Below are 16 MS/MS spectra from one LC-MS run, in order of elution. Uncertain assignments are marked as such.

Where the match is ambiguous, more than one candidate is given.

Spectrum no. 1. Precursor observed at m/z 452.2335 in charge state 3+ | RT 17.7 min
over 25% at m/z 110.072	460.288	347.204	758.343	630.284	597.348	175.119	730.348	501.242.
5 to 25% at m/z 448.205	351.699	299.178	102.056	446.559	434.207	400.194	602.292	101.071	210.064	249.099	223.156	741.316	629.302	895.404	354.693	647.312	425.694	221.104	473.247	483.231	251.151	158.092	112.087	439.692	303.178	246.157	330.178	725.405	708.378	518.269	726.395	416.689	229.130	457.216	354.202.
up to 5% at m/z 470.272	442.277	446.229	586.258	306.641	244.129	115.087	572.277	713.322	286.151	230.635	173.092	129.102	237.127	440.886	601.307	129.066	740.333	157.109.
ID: RENTQ(deam)QHITAR
Match probability: 65%
Lower-ranked matches: RENTQQ(deam)HITAR - 35%
The fragments leave the site open.
Source protein: Cathepsin G (CTSG, P08311)
Position in protein: 82-92
Peak labels under the best match:
101.071  immonium Q
102.056  immonium E
110.072  immonium H
112.087  immonium R-NH3
157.109  y1-H2O
158.092  y1-NH3
173.092  TA internal
175.119  y1
223.156  HI-CO internal
229.130  y2-NH3
246.157  y2
251.151  HI internal
286.151  b2
299.178  y5 2+
306.641  b5-H2O 2+
330.178  y3-NH3
347.204  y3
354.202  y6-H2O 2+
354.693  y6-NH3 2+
400.194  b3
439.692  b7-NH3 2+
442.277  y4-H2O
446.229  precursor-H2O 3+
446.559  precursor-NH3 3+
448.205  b7 2+
460.288  y4
473.247  a4
483.231  b4-H2O
501.242  b4
597.348  y5
602.292  a5
630.284  b5
708.378  y6-NH3
725.405  y6
730.348  a6
740.333  b6-H2O
741.316  b6-NH3
758.343  b6
895.404  b7

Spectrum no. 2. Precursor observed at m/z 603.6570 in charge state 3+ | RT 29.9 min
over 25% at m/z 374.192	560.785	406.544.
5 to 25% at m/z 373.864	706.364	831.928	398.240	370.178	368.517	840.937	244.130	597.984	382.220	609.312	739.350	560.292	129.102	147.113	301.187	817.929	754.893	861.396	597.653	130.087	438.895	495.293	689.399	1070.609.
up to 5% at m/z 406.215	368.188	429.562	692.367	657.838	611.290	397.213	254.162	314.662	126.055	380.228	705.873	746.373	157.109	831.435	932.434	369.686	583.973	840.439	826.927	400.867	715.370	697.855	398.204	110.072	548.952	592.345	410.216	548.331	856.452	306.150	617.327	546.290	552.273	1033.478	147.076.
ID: RPQGGN(deam)QPQRPPPPPGK
Match probability: 90%
Lower-ranked matches: RPQ(deam)GGNQPQRPPPPPGK - 5%
The fragments leave the site open.
Molecular formula: C78H125N27O23
Precursor mass error: +2.8 ppm
Bond coverage: 11 of 16
Source protein: Basic salivary proline-rich protein 4 (PRB4, P10163)
Position in protein: 40-56
Peak labels under the best match:
129.102  y1-H2O
130.087  y1-NH3
147.113  y1
254.162  b2
301.187  y3
306.150  b6 2+
370.178  b7 2+
380.228  y4-H2O
382.220  b3
398.240  y4
495.293  y5
552.273  b10-NH3 2+
560.785  b10 2+
592.345  y6
597.653  precursor-H2O 3+
597.984  precursor-NH3 3+
609.312  b11 2+
611.290  b6
657.838  b12 2+
689.399  y7
697.855  b13-NH3 2+
706.364  b13 2+
739.350  b7
746.373  b14-NH3 2+
754.893  b14 2+
826.927  y16 2+
831.928  b16 2+
1070.609  y10

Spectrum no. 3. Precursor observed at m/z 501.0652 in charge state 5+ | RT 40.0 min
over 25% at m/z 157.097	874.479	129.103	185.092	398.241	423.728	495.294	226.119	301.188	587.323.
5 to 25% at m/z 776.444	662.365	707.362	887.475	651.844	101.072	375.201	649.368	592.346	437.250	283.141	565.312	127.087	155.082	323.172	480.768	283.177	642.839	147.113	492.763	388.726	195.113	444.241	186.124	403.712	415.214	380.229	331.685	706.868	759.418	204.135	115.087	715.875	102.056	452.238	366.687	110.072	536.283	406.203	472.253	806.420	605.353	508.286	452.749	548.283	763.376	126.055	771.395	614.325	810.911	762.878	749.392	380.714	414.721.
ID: SPPGKPQGPPQQEGNKPQGPPPPGK
Match probability: 99%
Molecular formula: C110H173N33O34
Precursor mass error: +2.9 ppm
Bond coverage: 15 of 24
Source protein: Basic salivary proline-rich protein 4 (PRB4, P10163)
Position in protein: 241-265
Peak labels:
101.072  immonium Q
102.056  immonium E
127.087  PG-CO internal
129.103  y1-H2O
147.113  y1
155.082  PG internal
157.097  a2
185.092  b2
186.124  y2-H2O
195.113  PP internal
204.135  y2
226.119  PQ internal
283.141  PQG internal
283.177  y3-H2O
301.188  y3
323.172  PPQ internal
366.687  b8-NH3 2+
375.201  b8 2+
380.229  y4-H2O
398.241  y4
414.721  b9-H2O 2+
415.214  b9-NH3 2+
423.728  b9 2+
472.253  b10 2+
495.294  y5
508.286  PGKPQ internal
536.283  b11 2+
565.312  PGKPQG internal
587.323  y12 2+
592.346  y6
642.839  y13-H2O 2+
649.368  y7
651.844  y13 2+
706.868  y14-H2O 2+
707.362  y14-NH3 2+
715.875  y14 2+
749.392  b8
771.395  y15-NH3 2+
874.479  y9

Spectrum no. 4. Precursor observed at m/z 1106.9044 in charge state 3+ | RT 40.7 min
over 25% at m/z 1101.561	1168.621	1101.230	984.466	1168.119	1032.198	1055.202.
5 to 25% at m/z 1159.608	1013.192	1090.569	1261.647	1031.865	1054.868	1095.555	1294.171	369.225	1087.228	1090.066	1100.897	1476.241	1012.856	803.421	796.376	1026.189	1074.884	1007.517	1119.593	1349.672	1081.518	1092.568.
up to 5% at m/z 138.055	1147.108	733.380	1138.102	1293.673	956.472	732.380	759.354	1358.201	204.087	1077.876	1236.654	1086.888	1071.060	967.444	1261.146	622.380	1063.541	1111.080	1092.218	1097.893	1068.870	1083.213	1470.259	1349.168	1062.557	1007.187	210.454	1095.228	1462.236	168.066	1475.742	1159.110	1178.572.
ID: PQGPPQQGGHPPPPQGRPQGPPQQGGHPRPPR
Match probability: 90%
Molecular formula: C144H220N52O40
Precursor mass error: +4.0 ppm
Bond coverage: 12 of 31
Source protein: Salivary acidic proline-rich phosphoprotein 1/2 (PRH1, P02810)
Position in protein: 91-122
Peak labels:
369.225  y3
622.380  y5
803.421  y15 2+
956.472  a10
967.444  b10-NH3
984.466  b10
1012.856  y29 3+
1013.192  y29 3+ M+1
1031.865  y30 3+
1032.198  y30 3+ M+1
1062.557  y20-NH3 2+
1071.060  y20 2+
1081.518  b11
1095.555  b22 2+
1100.897  precursor-H2O 3+
1101.230  precursor-NH3 3+
1101.561  precursor-NH3 3+ M+1
1111.080  y21-NH3 2+
1119.593  y21 2+
1159.608  y22-NH3 2+
1168.119  y22 2+
1168.621  y22 2+ M+1
1178.572  b12
1236.654  y23 2+
1293.673  y25 2+
1294.171  y25 2+ M+1
1349.168  b27 2+
1349.672  b27 2+ M+1
1470.259  y28 2+
1475.742  b29 2+
1476.241  b29 2+ M+1

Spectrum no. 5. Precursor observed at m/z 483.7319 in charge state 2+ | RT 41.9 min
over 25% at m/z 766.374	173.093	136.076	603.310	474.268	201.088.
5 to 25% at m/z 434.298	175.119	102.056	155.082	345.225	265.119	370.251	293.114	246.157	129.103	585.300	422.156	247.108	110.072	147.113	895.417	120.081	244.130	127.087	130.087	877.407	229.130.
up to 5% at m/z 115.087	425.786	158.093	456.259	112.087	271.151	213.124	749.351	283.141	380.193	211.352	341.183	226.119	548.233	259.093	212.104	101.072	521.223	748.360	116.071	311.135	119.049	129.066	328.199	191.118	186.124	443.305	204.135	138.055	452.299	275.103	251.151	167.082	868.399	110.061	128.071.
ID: AQ(deam)YEEVAR
Match probability: 99%
Molecular formula: C41H63N11O16
Precursor mass error: +4.0 ppm
Bond coverage: 7 of 7
Source protein: Keratin, type II cuticular Hb4 (KRT84, Q9NSB2)
Position in protein: 339-346
Peak labels:
102.056  immonium E
112.087  immonium R-NH3
136.076  immonium Y
158.093  y1-NH3
173.093  a2
175.119  y1
201.088  b2
229.130  y2-NH3
246.157  y2
259.093  EE internal
265.119  Q(deam)Y-CO internal
293.114  Q(deam)Y internal
328.199  y3-NH3
345.225  y3
422.156  Q(deam)YE internal
456.259  y4-H2O
474.268  y4
521.223  YEEV internal
585.300  y5-H2O
603.310  y5
748.360  y6-H2O
749.351  y6-NH3
766.374  y6
877.407  y7-H2O
895.417  y7

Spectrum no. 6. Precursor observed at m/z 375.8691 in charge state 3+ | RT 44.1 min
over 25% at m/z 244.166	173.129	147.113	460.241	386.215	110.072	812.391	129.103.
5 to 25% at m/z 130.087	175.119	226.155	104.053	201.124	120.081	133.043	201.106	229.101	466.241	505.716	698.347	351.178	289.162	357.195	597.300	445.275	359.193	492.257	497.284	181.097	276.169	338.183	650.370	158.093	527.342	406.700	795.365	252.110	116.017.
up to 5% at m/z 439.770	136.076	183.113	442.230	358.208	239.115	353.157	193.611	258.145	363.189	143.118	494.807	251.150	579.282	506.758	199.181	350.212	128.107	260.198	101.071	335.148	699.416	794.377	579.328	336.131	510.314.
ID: LSINTHPSQ(deam)K
Match probability: 99%
Molecular formula: C48H80N14O17
Precursor mass error: +2.6 ppm
Bond coverage: 8 of 9
Source protein: Complement C3 (C3, P01024)
Position in protein: 409-418
Peak labels:
110.072  immonium H
129.103  y1-H2O
130.087  y1-NH3
147.113  y1
173.129  a2
183.113  b2-H2O
201.124  b2
258.145  y2-H2O
335.148  NTH-H2O internal
353.157  NTH internal
363.189  y3
406.700  y7 2+
442.230  y4-H2O
460.241  y4
466.241  INTH internal
506.758  y9 2+
597.300  y5
698.347  y6
794.377  y7-H2O
795.365  y7-NH3
812.391  y7

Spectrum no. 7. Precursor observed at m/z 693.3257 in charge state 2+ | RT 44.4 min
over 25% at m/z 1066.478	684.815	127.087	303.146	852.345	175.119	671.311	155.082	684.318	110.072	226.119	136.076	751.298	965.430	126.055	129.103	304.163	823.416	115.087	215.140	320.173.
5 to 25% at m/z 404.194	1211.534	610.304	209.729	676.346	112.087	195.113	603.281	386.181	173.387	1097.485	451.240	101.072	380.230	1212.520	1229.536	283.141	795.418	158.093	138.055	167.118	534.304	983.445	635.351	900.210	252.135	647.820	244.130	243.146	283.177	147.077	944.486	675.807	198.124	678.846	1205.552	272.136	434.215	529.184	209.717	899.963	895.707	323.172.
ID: YRTITGMC(cam)NNR
Match probability: 99%
Molecular formula: C55H92N20O18S2
Precursor mass error: +2.1 ppm
Bond coverage: 8 of 10
Source protein: Myeloperoxidase (MPO, P05164)
Position in protein: 173-183
Peak labels:
112.087  immonium R-NH3
136.076  immonium Y
158.093  y1-NH3
175.119  y1
215.140  TI internal
272.136  y2-NH3
303.146  b2-NH3
320.173  b2
386.181  y3-NH3
404.194  b3-NH3
534.304  b4
603.281  y10-NH3 2+
635.351  b5
684.318  precursor-H2O 2+
684.815  precursor-NH3 2+
751.298  y6
795.418  a7
823.416  b7
852.345  y7
965.430  y8
983.445  b8
1066.478  y9
1097.485  b9
1205.552  y10-NH3
1211.534  b10

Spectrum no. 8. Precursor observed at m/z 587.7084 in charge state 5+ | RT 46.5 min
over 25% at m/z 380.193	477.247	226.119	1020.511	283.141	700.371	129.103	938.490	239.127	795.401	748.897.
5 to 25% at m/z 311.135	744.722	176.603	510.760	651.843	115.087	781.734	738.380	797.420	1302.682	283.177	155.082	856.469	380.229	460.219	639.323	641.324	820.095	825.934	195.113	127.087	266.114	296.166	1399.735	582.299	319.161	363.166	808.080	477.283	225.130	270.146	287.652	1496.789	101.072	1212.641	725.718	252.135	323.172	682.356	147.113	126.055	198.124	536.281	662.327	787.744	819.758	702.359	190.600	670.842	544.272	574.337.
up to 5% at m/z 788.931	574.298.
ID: PQGPPPQGGNKPQGPPPPGKPQGPPPQGDK picked at isotope +1
Match probability: 90%
Molecular formula: C130H201N39O39
Bond coverage: 20 of 29
Peak labels:
101.072  immonium Q
127.087  GP-CO internal
129.103  y1-H2O
147.113  y1
155.082  GP internal
195.113  PP internal
198.124  a2
226.119  b2
252.135  GPP internal
266.114  b3-NH3
283.141  b3
283.177  PGK internal
319.161  y3
323.172  PPQ internal
363.166  b4-NH3
380.193  b4
380.229  PPGK internal
460.219  b5-NH3
477.247  b5
477.283  PPPGK internal
510.760  y10 2+
544.272  y5
574.298  b6
574.337  PPPPGK internal
582.299  PQGGNK internal
641.324  y6
651.843  y13 2+
662.327  b14-NH3 2+
670.842  b14 2+
700.371  y14 2+
702.359  b7
725.718  y22 3+
738.380  y7
744.722  y23 3+
748.897  y15 2+
795.401  y8
797.420  y16 2+
819.758  y25 3+
820.095  y25 3+ M+1
825.934  y17 2+
938.490  y19 2+
1020.511  y10
1302.682  y13
1399.735  y14
1496.789  y15

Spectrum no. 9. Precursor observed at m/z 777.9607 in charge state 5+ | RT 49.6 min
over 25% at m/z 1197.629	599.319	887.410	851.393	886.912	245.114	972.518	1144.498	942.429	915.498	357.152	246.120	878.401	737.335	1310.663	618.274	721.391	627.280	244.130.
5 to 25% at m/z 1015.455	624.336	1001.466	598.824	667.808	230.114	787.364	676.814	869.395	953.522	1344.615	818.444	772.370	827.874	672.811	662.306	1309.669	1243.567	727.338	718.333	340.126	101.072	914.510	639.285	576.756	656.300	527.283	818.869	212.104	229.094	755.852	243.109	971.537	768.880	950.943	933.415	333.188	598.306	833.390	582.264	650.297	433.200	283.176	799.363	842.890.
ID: EQDRAHQTGETVTGSGTQTQAGATQTVEQDSSHQTGR picked at isotope +1
Match probability: 90%
Molecular formula: C152H246N54O66
Bond coverage: 22 of 36
Source protein: Cornulin (CRNN, Q9UBG3)
Position in protein: 216-252
Peak labels:
101.072  immonium Q
230.114  a2
333.188  y3
433.200  b7 2+
576.756  b10 2+
582.264  b5-H2O
598.306  y5
618.274  b11-H2O 2+
627.280  b11 2+
662.306  b19 3+
667.808  b12-H2O 2+
672.811  y12 2+
676.814  b12 2+
718.333  b13-H2O 2+
727.338  b13 2+
737.335  b6
755.852  b14 2+
772.370  y7
787.364  y14 2+
799.363  b15 2+
818.869  b16-H2O 2+
827.874  b16 2+
851.393  y16 2+
869.395  y8-H2O
878.401  b17 2+
886.912  y17 2+
887.410  y17 2+ M+1
933.415  b18-H2O 2+
942.429  b18 2+
950.943  y18 2+
1001.466  y19 2+
1015.455  y9
1144.498  y10
1243.567  y11
1344.615  y12

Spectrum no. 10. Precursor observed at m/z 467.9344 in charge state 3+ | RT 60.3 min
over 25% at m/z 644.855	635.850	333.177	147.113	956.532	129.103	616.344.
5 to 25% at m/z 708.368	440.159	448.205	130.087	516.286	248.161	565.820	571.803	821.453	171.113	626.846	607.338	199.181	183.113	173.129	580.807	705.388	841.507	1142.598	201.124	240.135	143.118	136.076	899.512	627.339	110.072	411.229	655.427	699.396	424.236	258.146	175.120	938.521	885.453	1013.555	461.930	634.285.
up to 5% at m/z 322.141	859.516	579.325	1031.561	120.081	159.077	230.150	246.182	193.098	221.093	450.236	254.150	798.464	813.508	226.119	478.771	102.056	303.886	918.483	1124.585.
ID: LGTVIRKWN(deam)GEK
Match probability: 99%
Molecular formula: C63H104N18O18
Precursor mass error: +2.7 ppm
Bond coverage: 9 of 11
Peak labels:
102.056  immonium E
129.103  y1-H2O
130.087  y1-NH3
143.118  a2
147.113  y1
159.077  GT internal
171.113  b2
173.129  TV-CO internal
183.113  TV-H2O internal
201.124  TV internal
254.150  b3-H2O
258.146  y2-H2O
333.177  y3
411.229  y10 3+
448.205  y4
461.930  precursor-H2O 3+
516.286  y8 2+
565.820  y9 2+
607.338  y10-H2O 2+
616.344  y10 2+
634.285  y5
635.850  y11-H2O 2+
644.855  y11 2+
918.483  y7
1013.555  y8-H2O
1031.561  y8

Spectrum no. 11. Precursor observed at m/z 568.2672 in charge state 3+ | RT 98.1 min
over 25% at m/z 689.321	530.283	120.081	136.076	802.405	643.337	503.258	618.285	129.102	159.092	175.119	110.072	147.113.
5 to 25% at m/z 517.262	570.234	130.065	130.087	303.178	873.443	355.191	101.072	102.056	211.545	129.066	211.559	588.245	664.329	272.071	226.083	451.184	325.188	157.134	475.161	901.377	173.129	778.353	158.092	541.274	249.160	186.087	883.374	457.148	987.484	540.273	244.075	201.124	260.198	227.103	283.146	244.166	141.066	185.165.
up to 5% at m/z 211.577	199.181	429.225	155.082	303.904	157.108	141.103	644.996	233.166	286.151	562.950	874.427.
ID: QC(cam)AN(deam)LQNAIADAEQR
Match probability: 65%
Lower-ranked matches: Q(deam)C(cam)ANLQNAIADAEQR - 30%
The fragments leave the site open.
Source protein: Keratin, type II cytoskeletal 5 (KRT5, P13647)
Position in protein: 406-420
Peak labels under the best match:
101.072  a1
102.056  immonium E
157.108  y1-H2O
158.092  y1-NH3
175.119  y1
272.071  b2-NH3
286.151  y2-NH3
303.178  y2
457.148  b4-H2O
475.161  b4
503.258  y4
570.234  b5-H2O
588.245  b5
618.285  y5
689.321  y6
802.405  y7
873.443  y8
883.374  b8-H2O
901.377  b8
987.484  y9

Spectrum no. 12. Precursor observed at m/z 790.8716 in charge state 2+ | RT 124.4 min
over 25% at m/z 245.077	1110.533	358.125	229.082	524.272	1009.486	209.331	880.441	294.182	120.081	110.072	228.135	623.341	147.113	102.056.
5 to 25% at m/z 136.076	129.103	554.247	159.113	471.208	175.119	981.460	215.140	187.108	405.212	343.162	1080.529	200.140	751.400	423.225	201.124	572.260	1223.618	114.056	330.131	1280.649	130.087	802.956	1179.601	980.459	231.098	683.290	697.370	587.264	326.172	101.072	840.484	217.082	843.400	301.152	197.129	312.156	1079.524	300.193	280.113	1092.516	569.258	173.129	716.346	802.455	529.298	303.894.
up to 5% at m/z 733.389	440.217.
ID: (carb)-ADQLTEEQVTEFK
Match probability: 90%
Molecular formula: C67H105N17O27
Precursor mass error: -5.0 ppm
Bond coverage: 10 of 12
Source protein: Calmodulin-like protein 3 (CALML3, P27482)
Position in protein: 2-14
Peak labels:
101.072  immonium Q
102.056  immonium E
120.081  immonium F
129.103  y1-H2O
130.087  y1-NH3
147.113  y1
294.182  y2
405.212  y3-H2O
423.225  y3
524.272  y4
623.341  y5
733.389  y6-H2O
751.400  y6
880.441  y7
1009.486  y8
1092.516  y9-H2O
1110.533  y9
1223.618  y10

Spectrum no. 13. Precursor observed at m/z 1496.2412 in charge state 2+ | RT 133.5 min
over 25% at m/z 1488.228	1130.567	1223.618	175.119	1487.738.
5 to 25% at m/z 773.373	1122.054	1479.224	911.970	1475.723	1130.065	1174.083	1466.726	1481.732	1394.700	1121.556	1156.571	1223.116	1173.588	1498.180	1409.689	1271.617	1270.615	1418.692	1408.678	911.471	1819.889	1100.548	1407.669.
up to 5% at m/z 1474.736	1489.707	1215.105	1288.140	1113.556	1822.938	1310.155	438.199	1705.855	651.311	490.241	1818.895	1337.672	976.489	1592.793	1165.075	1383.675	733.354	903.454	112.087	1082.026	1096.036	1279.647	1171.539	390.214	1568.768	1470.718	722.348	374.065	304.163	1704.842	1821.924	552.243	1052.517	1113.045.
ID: GFGGVQ(deam)VSPPNENVAIHNPFRPWWER
Match probability: 85%
Lower-ranked matches: something unlisted - 15%
Molecular formula: C138H195N39O37
Precursor mass error: +3.4 ppm
Bond coverage: 9 of 25
Peak labels:
112.087  immonium R-NH3
175.119  y1
304.163  y2
438.199  PPNE internal
490.241  y3
552.243  PPNEN internal
651.311  PPNENV internal
733.354  b8
773.373  y5
911.471  y14 2+
1121.556  y18-NH3 2+
1122.054  y18-NH3 2+ M+1
1130.065  y18 2+
1156.571  y8-NH3
1165.075  y19-NH3 2+
1173.588  y8
1223.116  y20 2+
1270.615  y9-NH3
1271.617  y9-NH3 M+1
1407.669  y10-NH3
1408.678  y10-NH3 M+1
1409.689  y10-NH3 M+2
1487.738  precursor-NH3 2+
1704.842  b17
1705.855  b17 M+1
1818.895  b18
1819.889  b18 M+1
1821.924  y14
1822.938  y14 M+1

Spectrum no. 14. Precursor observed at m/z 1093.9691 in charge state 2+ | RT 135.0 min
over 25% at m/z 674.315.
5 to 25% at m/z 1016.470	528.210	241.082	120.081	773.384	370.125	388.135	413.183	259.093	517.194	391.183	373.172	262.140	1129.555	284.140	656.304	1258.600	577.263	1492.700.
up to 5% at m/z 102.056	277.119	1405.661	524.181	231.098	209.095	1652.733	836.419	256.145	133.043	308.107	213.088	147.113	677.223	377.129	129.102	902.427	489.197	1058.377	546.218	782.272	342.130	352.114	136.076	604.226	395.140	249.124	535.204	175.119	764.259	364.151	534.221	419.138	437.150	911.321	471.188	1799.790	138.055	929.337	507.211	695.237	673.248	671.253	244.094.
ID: EEEFC(cam)SFQ(deam)INEVPWEDK
Match probability: 99%
Molecular formula: C97H135N21O35S
Precursor mass error: +3.9 ppm
Bond coverage: 15 of 16
Source protein: Cystatin-D (CST5, P28325)
Position in protein: 115-131
Peak labels:
102.056  a1
120.081  immonium F
129.102  y1-H2O
133.043  immonium C(cam)
147.113  y1
231.098  a2
241.082  b2-H2O
244.094  NE internal
249.124  EF-CO internal
256.145  PW-CO internal
259.093  b2
262.140  y2
277.119  EF internal
284.140  PW internal
308.107  FC(cam) internal
364.151  SFQ(deam) internal
370.125  b3-H2O
373.172  y3-H2O
377.129  FC(cam)S-H2O internal
388.135  b3
391.183  y3
395.140  FC(cam)S internal
413.183  PWE internal
419.138  EFC(cam)-H2O internal
437.150  EFC(cam) internal
507.211  a4
517.194  b4-H2O
524.181  EFC(cam)S internal
528.210  PWED internal
535.204  b4
577.263  y4
656.304  y5-H2O
674.315  y5
677.223  b5-H2O
695.237  b5
764.259  b6-H2O
773.384  y6
782.272  b6
902.427  y7
911.321  b7-H2O
929.337  b7
1016.470  y8
1058.377  b8
1129.555  y9
1258.600  y10
1405.661  y11
1492.700  y12
1652.733  y13
1799.790  y14

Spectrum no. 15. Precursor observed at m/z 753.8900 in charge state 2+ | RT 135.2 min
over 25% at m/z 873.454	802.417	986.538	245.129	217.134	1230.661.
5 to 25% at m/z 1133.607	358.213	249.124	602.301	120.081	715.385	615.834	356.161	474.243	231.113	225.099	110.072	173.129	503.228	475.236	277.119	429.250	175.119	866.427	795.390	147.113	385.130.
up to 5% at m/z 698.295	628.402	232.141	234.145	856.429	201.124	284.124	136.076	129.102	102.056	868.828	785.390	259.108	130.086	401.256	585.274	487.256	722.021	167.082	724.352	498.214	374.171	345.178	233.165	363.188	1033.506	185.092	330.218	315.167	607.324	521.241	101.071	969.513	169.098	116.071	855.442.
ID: Q(deam)FPFLASIQNQGR
Match probability: 99%
Molecular formula: C68H103N19O20
Precursor mass error: +1.8 ppm
Bond coverage: 10 of 12
Source protein: Azurocidin (AZU1, P20160)
Position in protein: 37-49
Peak labels:
101.071  immonium Q
102.056  a1
120.081  immonium F
173.129  SI-CO internal
175.119  y1
201.124  SI internal
217.134  FP-CO internal
232.141  y2
245.129  FP internal
249.124  a2
259.108  b2-H2O
277.119  b2
356.161  b3-H2O
358.213  PFL internal
374.171  b3
429.250  PFLA internal
474.243  y4
503.228  b4-H2O
521.241  b4
585.274  y5-NH3
602.301  y5
607.324  y11-NH3 2+
615.834  y11 2+
715.385  y6
785.390  y7-NH3
802.417  y7
855.442  y8-H2O
856.429  y8-NH3
873.454  y8
969.513  y9-NH3
986.538  y9
1133.607  y10
1230.661  y11

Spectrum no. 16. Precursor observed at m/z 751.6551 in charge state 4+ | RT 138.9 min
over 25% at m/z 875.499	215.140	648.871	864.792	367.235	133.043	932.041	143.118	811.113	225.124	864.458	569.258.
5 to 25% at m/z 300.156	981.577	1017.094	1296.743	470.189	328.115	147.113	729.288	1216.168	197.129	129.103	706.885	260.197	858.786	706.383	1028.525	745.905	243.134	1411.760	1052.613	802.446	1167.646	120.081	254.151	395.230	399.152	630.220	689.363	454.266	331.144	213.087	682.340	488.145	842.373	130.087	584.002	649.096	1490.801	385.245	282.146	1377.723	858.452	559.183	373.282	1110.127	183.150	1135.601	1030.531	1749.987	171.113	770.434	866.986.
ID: ELGIC(cam)PDDAAVIPIKN(deam)NRFYTIEILK
Match probability: 95%
Molecular formula: C136H219N33O41S
Precursor mass error: +4.2 ppm
Bond coverage: 17 of 25
Source protein: Prolactin-inducible protein (PIP, P12273)
Position in protein: 119-144
Peak labels:
120.081  immonium F
129.103  y1-H2O
130.087  y1-NH3
133.043  immonium C(cam)
143.118  LG-CO internal
147.113  y1
171.113  LG internal
213.087  PD internal
215.140  a2
225.124  b2-H2O
243.134  b2
260.197  y2
282.146  b3-H2O
300.156  b3
328.115  PDD internal
331.144  GIC(cam) internal
373.282  y3
395.230  b4-H2O
399.152  PDDA internal
454.266  PIKN(deam) internal
470.189  PDDAA internal
488.145  C(cam)PDD internal
569.258  PDDAAV internal
584.002  y14 3+
648.871  y10 2+
706.383  y11 2+
706.885  y11 2+ M+1
770.434  y12 2+
811.113  y21 3+
864.458  y22 3+
864.792  y22 3+ M+1
866.986  y14-NH3 2+
875.499  y14 2+
932.041  y15 2+
981.577  y16 2+
1017.094  y17 2+
1052.613  y18 2+
1110.127  y19 2+
1167.646  y20 2+
1216.168  y21 2+
1296.743  y10
1411.760  y11
1749.987  y14

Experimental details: The sample was sourced from Homo sapiens. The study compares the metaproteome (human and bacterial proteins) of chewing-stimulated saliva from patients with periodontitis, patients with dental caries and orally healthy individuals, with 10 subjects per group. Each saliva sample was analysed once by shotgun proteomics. Saliva lysed in guanidine/TCEP/chloroacetamide, heated, sonicated, digested with LysC and trypsin, C18 Sep-Pak desalted; 2 h nano-LC on 50 cm C18 column, Q Exactive HF, positive mode, top12 DDA HCD. Sample details: material: stimulated saliva; extract: LysC and trypsin digest; method: nano-LC C18 reversed phase, Q Exactive HF, top12 DDA HCD. Proteins were proteolysed with trypsin. Fragmentation used: HCD.